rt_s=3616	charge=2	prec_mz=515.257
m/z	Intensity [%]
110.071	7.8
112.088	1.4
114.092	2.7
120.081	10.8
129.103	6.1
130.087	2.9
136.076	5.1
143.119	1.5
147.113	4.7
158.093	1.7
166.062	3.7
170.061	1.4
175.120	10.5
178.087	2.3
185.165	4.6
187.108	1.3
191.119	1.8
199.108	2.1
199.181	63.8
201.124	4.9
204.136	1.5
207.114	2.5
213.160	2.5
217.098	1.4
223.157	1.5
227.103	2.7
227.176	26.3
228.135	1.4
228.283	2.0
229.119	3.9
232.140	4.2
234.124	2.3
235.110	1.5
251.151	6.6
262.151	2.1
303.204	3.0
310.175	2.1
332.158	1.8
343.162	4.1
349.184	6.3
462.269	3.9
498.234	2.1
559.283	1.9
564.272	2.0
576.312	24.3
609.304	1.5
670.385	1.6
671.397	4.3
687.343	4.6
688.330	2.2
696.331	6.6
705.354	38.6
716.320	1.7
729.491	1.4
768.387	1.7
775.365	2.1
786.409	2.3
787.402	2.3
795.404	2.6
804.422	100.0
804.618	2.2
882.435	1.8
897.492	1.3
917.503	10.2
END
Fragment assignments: 112.088 R-17 immonium; 120.081 F immonium; 136.076 Y immonium; 158.093 y_1-17; 175.120 y_1; 207.114 a_2; 217.098 b_2-18; 232.140 y_2; 235.110 b_2; 609.304 y_5; 696.331 y_6; 795.404 y_7; 882.435 y_8
Top candidate: FSVSYVDGR (90%)
Mods: none
Elemental formula: C46H68N12O15
Calculated mass: 1028.4927 Da
Matched intensity: 12%
Bonds covered: 6 of 8
Observed mass: 1028.499 Da
Another precursor seems to contribute: LIVENLSSR (2+, m/z 515.80): 227.176 b_2; 262.151 y_2; 349.184 y_3; 462.269 y_4; 576.312 y_5; 705.354 y_6; 804.422 y_7; 917.503 y_8

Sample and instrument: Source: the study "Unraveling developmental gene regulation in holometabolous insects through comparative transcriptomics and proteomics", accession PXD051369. Sample source (organism): Bombyx mori. Conditions of this sample: material: whole animal; time: pupa, day 3 post-pupation; stage: pupa. Protease used: trypsin. Instrument: Orbitrap Exploris 480; fragmentation: HCD.